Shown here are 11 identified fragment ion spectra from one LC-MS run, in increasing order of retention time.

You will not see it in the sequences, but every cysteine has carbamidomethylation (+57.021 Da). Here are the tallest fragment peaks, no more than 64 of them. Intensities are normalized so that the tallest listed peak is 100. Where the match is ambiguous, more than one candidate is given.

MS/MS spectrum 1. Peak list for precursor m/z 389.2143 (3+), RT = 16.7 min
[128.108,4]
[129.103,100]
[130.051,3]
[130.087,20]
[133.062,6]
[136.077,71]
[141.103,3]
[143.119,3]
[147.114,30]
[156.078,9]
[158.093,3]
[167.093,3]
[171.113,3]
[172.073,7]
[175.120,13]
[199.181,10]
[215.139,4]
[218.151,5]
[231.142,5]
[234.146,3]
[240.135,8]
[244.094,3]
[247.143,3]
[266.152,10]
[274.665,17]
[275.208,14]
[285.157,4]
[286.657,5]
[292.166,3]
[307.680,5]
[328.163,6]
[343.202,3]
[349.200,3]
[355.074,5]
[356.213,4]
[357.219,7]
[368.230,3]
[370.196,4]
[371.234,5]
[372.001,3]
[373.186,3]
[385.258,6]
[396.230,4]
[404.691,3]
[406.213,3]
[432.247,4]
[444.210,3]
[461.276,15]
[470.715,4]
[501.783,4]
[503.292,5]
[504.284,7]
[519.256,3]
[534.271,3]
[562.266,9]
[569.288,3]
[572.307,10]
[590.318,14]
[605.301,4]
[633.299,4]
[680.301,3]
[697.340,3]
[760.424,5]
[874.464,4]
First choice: YKNGLEGEKK
Match confidence: firm, 99%
Mods: none; Formula: C51H84N14O17; Error: +6.2 ppm
Assignments: 129.103 is y(1)-H2O, 136.077 is immonium Y, 147.114 is y(1), 130.087 is y(1)-NH3, 461.276 is y(4), 275.208 is y(2), 590.318 is y(5), 572.307 is y(5)-H2O, 286.657 is y(5)-H2O^2+, 760.424 is y(7), 231.142 is y(4)^2+, 501.783 is y(9)^2+, 285.157 is int NGL, 874.464 is y(8), 292.166 is b(2), 444.210 is int EGEK, 343.202 is y(6)-H2O^2+, 406.213 is b(3), 373.186 is b(7)-NH3^2+

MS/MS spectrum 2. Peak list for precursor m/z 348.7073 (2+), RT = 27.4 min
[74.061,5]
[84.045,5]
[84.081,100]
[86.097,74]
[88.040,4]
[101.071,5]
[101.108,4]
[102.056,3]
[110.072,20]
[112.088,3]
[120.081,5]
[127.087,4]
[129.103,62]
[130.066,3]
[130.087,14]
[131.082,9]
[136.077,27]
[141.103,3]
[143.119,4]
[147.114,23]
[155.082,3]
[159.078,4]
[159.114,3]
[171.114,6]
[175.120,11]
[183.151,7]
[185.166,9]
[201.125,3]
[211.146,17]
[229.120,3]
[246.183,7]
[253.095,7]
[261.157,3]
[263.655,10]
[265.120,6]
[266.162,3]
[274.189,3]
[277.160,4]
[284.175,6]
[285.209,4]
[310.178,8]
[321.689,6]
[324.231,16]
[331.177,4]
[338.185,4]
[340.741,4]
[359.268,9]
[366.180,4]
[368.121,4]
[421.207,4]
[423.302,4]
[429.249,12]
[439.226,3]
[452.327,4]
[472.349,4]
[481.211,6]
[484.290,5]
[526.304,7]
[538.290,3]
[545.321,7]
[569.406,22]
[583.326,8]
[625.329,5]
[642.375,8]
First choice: LGPPANK
Match confidence: firm, 99%
Mods: none; Formula: C31H53N9O9; Error: +4.9 ppm
Assignments: 84.081 is immonium K-NH3, 86.097 is immonium L/I, 129.103 is y(1)-H2O, 147.114 is y(1), 130.087 is y(1)-NH3, 429.249 is y(4), 263.655 is y(5)^2+, 583.326 is y(6), 526.304 is y(5), 171.114 is b(2), 101.108 is immonium K, 143.119 is a(2), 261.157 is y(2)

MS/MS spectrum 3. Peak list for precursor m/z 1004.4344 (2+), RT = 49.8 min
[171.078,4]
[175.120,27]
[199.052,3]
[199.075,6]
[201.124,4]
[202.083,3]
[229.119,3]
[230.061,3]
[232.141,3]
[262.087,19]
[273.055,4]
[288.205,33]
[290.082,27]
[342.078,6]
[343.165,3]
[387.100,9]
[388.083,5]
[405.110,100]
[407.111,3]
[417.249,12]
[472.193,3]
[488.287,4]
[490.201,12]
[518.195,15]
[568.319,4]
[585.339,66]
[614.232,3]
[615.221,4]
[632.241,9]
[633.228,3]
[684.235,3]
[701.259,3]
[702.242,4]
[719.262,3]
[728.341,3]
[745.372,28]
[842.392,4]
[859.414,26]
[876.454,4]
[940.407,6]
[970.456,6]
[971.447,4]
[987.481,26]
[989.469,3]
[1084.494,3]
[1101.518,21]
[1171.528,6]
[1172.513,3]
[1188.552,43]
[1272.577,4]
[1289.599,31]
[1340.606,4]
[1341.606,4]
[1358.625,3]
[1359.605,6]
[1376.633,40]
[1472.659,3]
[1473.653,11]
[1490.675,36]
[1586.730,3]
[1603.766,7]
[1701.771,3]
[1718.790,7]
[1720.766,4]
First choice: CEDLNSTSNQNCPAELR
Match confidence: firm, 99%
Mods: only the fixed ones; Formula: C77H126N26O33S2; Error: +6.0 ppm
Assignments: 405.110 is b(3), 585.339 is y(5), 1188.552 is y(10), 1376.633 is y(12), 1490.675 is y(13), 288.205 is y(2), 1289.599 is y(11), 745.372 is y(6), 290.082 is b(2), 175.120 is y(1), 859.414 is y(7), 987.481 is y(8), 1101.518 is y(9), 262.087 is a(2), 518.195 is b(4), 490.201 is a(4), 417.249 is y(3), 1473.653 is y(13)-NH3, 387.100 is b(3)-H2O, 632.241 is b(5), 1603.766 is y(14), 1718.790 is y(15), 1359.605 is y(12)-NH3, 1171.528 is y(10)-NH3, 970.456 is y(8)-NH3, 702.242 is b(6)-NH3, 201.124 is int DL-CO, 1272.577 is y(11)-NH3, 488.287 is y(4), 842.392 is y(7)-NH3, 1084.494 is y(9)-NH3, 343.165 is int DLN, 202.083 is int NS, 229.119 is int DL, 614.232 is b(5)-H2O, 728.341 is y(6)-NH3, 1701.771 is y(15)-NH3, 1358.625 is y(12)-H2O, 701.259 is b(6)-H2O, 1472.659 is y(13)-H2O, 1586.730 is y(14)-NH3

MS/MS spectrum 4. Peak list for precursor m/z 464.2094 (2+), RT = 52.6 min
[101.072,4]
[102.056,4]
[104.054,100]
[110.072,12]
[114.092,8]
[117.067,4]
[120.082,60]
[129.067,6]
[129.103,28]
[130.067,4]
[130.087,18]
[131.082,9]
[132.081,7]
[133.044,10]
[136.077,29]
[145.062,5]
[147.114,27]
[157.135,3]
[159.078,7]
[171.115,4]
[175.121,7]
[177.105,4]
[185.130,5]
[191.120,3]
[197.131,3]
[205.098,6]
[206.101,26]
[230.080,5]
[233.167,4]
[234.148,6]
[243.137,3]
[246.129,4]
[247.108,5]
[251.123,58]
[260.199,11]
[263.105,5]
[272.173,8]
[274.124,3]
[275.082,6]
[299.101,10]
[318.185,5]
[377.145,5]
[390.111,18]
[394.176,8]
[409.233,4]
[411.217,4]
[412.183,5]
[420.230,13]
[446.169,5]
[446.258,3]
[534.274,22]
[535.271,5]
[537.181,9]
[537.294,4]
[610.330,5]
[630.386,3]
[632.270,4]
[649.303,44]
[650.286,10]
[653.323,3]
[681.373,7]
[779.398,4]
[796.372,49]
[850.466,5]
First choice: MFDNCLK
Match confidence: firm, 99%
Mods: only the fixed ones; Formula: C39H62N10O12S2; Error: +5.6 ppm
Assignments: 104.054 is immonium M, 120.082 is immonium F, 251.123 is a(2), 796.372 is y(6), 649.303 is y(5), 129.103 is y(1)-H2O, 147.114 is y(1), 534.274 is y(4), 130.087 is y(1)-NH3, 390.111 is int DNC, 420.230 is y(3), 260.199 is y(2), 133.044 is immonium C(cam), 537.181 is int FDNC, 275.082 is int NC, 230.080 is int DN, 263.105 is int FD, 632.270 is y(5)-NH3, 246.129 is int CL-CO, 274.124 is int CL

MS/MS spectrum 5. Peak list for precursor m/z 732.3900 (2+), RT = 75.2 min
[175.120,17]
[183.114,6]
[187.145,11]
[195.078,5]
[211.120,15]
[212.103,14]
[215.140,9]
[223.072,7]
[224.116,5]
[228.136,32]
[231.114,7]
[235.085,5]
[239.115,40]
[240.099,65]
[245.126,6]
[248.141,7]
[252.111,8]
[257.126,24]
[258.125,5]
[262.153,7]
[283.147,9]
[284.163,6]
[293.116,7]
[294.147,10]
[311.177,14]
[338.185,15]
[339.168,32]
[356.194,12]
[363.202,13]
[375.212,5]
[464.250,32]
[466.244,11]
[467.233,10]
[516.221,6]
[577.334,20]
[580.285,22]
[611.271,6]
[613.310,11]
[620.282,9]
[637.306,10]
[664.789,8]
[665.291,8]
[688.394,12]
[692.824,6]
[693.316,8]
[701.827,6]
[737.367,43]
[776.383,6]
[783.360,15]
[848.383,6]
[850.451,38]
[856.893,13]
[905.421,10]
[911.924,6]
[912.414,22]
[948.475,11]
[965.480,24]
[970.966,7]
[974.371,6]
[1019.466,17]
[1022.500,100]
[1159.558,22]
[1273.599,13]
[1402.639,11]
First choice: ITSTLMEPTTIEK
Match confidence: good, 90%
Mods: none; Formula: C63H110N14O23S; Error: +4.5 ppm
Assignments: 688.394 is y(6), 187.145 is a(2), 948.475 is y(8), 215.140 is b(2), 776.383 is b(7), 284.163 is b(3)-H2O
Apparently also in the isolation window: QQVQFYENHGDICITTSR, charge 3, m/z 732.68; its peaks: 175.120 is y(1), 257.126 is b(2), 262.153 is y(2), 356.194 is b(3), 363.202 is y(3), 464.250 is y(4), 577.334 is y(5), 850.451 is y(7), 1022.500 is y(9), 1159.558 is y(10), 1273.599 is y(11), 1402.639 is y(12)

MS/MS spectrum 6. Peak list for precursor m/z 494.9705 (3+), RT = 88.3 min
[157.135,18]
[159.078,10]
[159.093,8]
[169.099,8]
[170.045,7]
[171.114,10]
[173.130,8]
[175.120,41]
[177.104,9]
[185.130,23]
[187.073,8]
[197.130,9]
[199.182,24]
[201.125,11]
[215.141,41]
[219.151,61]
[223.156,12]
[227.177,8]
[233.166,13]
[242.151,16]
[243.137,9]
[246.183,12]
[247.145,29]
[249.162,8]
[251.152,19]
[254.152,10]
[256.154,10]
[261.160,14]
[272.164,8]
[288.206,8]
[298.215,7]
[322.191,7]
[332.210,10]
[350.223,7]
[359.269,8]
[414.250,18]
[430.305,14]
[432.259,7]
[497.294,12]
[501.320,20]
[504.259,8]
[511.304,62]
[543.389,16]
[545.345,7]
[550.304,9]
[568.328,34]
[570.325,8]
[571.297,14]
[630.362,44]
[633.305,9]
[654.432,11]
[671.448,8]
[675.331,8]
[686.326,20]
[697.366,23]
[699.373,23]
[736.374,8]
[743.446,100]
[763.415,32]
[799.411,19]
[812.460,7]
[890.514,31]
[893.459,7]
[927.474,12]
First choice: KAQLEELQIALVK
Match confidence: good, 90%
Mods: none; Formula: C67H119N17O20; Error: +5.3 ppm
Assignments: 699.373 is b(6), 543.389 is y(5), 430.305 is y(4), 246.183 is y(2), 570.325 is b(5), 359.269 is y(3), 671.448 is y(6), 812.460 is b(7)
Apparently also in the isolation window: VFLENVIR, charge 2, m/z 495.30; its peaks: 175.120 is y(1), 247.145 is b(2), 288.206 is y(2), 501.320 is y(4), 630.362 is y(5), 743.446 is y(6), 890.514 is y(7)

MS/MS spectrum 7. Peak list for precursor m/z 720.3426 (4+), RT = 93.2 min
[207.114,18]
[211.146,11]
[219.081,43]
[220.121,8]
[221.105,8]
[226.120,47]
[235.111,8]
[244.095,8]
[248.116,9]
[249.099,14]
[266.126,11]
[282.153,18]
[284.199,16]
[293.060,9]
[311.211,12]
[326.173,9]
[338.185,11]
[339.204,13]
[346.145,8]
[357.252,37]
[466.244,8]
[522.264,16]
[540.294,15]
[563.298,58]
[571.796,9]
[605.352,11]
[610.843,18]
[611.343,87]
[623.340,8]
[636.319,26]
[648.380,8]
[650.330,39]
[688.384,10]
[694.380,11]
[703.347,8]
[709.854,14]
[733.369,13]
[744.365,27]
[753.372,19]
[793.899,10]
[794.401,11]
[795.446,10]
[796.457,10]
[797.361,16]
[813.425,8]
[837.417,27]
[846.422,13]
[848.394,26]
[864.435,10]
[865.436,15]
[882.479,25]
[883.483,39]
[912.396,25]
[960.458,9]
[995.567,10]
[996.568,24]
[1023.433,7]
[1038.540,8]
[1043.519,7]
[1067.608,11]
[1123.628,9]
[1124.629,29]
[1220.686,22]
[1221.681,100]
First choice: AIVMAHAPDHVEFSVSFQDM[Oxidation]SPQYR
Match confidence: firm, 99%
Mods: oxidation on M20; Formula: C127H188N34O39S2; Error: +6.9 ppm
Assignments: 563.298 is y(4), 650.330 is y(5), 744.365 is b(14)-H2O^2+, 837.417 is b(16)-H2O^2+, 636.319 is b(12)^2+, 848.394 is y(7)-CH4SO, 912.396 is y(7), 753.372 is b(14)^2+, 282.153 is y(4)^2+, 522.264 is b(10)^2+, 797.361 is y(6), 284.199 is b(3), 709.854 is b(13)^2+, 846.422 is b(16)^2+, 733.369 is y(6)-CH4SO, 694.380 is b(7), 794.401 is b(15)-H2O^2+ M+1, 338.185 is y(2), 793.899 is b(15)-H2O^2+, 571.796 is b(11)^2+, 466.244 is y(3), 623.340 is b(6), 1023.433 is y(8)-NH3, 1043.519 is b(10)

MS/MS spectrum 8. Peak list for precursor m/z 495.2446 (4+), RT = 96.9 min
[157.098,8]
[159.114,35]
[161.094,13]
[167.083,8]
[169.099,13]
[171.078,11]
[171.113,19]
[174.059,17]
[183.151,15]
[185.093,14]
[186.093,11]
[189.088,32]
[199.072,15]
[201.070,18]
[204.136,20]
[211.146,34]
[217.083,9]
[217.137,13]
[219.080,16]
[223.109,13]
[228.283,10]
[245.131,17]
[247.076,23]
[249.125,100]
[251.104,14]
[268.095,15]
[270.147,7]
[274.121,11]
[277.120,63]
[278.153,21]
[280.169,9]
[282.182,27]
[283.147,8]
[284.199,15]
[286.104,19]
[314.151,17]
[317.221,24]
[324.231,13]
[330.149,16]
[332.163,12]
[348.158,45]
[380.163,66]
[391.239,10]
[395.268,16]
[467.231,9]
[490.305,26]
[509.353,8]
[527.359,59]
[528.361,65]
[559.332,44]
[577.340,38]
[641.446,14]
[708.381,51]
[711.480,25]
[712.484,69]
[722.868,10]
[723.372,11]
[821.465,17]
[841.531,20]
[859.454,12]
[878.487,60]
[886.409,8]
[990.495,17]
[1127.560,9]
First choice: MDTSVFGLHMYHPALMK
Match confidence: good, 90%
Mods: none; Formula: C89H136N22O23S3; Error: +9.2 ppm
Assignments: 559.332 is y(5), 247.076 is b(2), 278.153 is y(2), 990.495 is y(8), 219.080 is a(2), 859.454 is y(7), 723.372 is y(12)^2+ M+1, 391.239 is y(3), 722.868 is y(12)^2+, 280.169 is y(5)^2+, 1127.560 is y(9)
Apparently also in the isolation window: FEALPLIGK, charge 2, m/z 494.30; its peaks: 204.136 is y(2), 277.120 is b(2), 317.221 is y(3), 348.158 is b(3), 527.359 is y(5), 711.480 is y(7)

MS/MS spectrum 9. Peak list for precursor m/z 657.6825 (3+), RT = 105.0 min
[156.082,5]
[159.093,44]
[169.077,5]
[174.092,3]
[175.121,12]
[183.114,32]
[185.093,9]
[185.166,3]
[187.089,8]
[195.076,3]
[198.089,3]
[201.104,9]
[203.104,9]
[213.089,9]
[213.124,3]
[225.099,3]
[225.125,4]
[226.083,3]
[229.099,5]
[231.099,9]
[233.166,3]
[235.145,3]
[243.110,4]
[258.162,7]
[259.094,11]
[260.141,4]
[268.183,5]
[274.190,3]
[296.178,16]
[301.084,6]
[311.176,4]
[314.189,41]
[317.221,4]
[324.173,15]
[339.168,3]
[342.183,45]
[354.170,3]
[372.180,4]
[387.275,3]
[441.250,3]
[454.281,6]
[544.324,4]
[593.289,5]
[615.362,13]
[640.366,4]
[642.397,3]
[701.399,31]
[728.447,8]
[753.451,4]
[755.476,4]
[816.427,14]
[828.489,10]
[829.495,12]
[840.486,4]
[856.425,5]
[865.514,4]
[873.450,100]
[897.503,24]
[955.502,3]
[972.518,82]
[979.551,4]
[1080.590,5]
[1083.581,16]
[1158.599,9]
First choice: QNLFTTWTNHLAAANIR
Match confidence: good, 90%
Mods: none; Formula: C88H135N27O25; Error: +6.8 ppm
Assignments: 159.093 is immonium W, 615.362 is y(6), 175.121 is y(1), 728.447 is y(7), 1080.590 is y(10), 544.324 is y(5), 979.551 is y(9), 243.110 is b(2), 865.514 is y(8), 339.168 is b(3)-NH3, 225.099 is b(2)-H2O, 226.083 is b(2)-NH3

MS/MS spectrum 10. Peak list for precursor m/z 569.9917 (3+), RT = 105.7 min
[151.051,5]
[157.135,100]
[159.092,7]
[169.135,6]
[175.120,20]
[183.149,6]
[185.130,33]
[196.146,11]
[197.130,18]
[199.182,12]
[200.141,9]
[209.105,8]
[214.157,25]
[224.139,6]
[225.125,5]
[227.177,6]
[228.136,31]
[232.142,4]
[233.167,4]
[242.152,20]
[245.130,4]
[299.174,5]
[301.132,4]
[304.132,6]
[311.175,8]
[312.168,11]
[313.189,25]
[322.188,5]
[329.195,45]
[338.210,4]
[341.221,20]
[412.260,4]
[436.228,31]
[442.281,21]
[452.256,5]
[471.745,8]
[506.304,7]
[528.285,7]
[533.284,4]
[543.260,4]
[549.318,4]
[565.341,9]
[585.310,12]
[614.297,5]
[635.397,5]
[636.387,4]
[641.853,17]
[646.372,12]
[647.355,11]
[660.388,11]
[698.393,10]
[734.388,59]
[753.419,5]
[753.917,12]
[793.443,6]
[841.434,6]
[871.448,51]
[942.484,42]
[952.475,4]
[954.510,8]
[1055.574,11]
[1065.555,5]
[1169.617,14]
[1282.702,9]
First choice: ALQILNLAHYEIPGR
Match confidence: firm, 99%
Mods: none; Formula: C78H126N22O21; Error: +3.8 ppm
Assignments: 157.135 is a(2), 734.388 is y(6), 871.448 is y(7), 329.195 is y(3), 942.484 is y(8), 185.130 is b(2), 228.136 is int LN, 436.228 is y(7)^2+, 214.157 is int LQ-CO, 313.189 is b(3), 442.281 is y(4), 242.152 is int LQ, 341.221 is int ILN, 175.120 is y(1), 641.853 is y(11)^2+, 1169.617 is y(10), 585.310 is y(10)^2+, 199.182 is int IL-CO, 753.917 is y(13)-NH3^2+, 312.168 is y(3)-NH3, 1055.574 is y(9), 698.393 is y(12)^2+, 200.141 is int LN-CO, 1282.702 is y(11), 471.745 is y(8)^2+, 209.105 is int AH, 528.285 is y(9)^2+, 227.177 is int IL, 753.419 is y(13)-H2O^2+, 635.397 is b(6)-H2O, 322.188 is int LAH, 299.174 is int NLA, 412.260 is int LNLA, 543.260 is int HYEI, 232.142 is y(2), 301.132 is int HY

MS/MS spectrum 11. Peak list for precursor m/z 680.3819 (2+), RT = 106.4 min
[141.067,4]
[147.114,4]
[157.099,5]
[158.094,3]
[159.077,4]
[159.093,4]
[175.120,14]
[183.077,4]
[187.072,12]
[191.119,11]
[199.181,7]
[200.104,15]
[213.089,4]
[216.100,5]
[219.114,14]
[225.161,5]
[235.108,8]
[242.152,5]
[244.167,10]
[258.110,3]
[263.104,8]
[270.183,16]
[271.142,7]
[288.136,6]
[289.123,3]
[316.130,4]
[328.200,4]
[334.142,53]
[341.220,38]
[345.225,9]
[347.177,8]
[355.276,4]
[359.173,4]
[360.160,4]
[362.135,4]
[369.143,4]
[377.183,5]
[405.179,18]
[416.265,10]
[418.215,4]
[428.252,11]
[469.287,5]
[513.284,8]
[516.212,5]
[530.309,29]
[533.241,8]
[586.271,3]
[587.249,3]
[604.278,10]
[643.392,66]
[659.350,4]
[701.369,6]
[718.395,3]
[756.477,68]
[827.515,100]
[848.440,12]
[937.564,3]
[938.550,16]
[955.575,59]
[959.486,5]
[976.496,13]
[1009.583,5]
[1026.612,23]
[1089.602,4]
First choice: ADFAQAIINAGLR
Match confidence: good, 90%
Mods: none; Formula: C60H98N18O18; Error: +13.7 ppm
Assignments: 827.515 is y(8), 756.477 is y(7), 643.392 is y(6), 955.575 is y(9), 334.142 is b(3), 530.309 is y(5), 1026.612 is y(10), 405.179 is b(4), 938.550 is y(9)-NH3, 200.104 is int AQ, 175.120 is y(1), 219.114 is int FA, 187.072 is b(2), 191.119 is int FA-CO, 416.265 is y(4), 604.278 is b(6), 345.225 is y(3), 513.284 is y(5)-NH3, 235.108 is int DF-CO, 533.241 is b(5), 263.104 is int DF, 271.142 is int AQA, 516.212 is b(5)-NH3, 1009.583 is y(10)-NH3, 377.183 is a(4), 242.152 is int AGL, 159.077 is a(2), 316.130 is b(3)-H2O, 328.200 is y(3)-NH3, 158.094 is y(1)-NH3, 587.249 is b(6)-NH3, 586.271 is b(6)-H2O
Apparently also in the isolation window: VGLIQFCISPPK, charge 2, m/z 679.89; its peaks: 147.114 is y(1), 157.099 is b(2), 244.167 is y(2), 270.183 is b(3), 341.220 is y(3), 428.252 is y(4), 701.369 is y(6), 848.440 is y(7), 976.496 is y(8)

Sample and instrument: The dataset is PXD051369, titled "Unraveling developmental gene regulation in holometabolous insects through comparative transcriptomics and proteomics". In terms of species, the sample is from Bombyx mori. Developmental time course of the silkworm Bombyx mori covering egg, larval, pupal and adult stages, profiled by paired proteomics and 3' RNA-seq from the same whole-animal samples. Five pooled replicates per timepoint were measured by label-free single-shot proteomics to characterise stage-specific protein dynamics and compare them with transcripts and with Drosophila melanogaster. Conditions of this sample: material: whole animal; time: egg, freshly laid (white); stage: egg. The enzyme used for digestion was trypsin. Mass spectrometer Orbitrap Exploris 480, fragmentation HCD.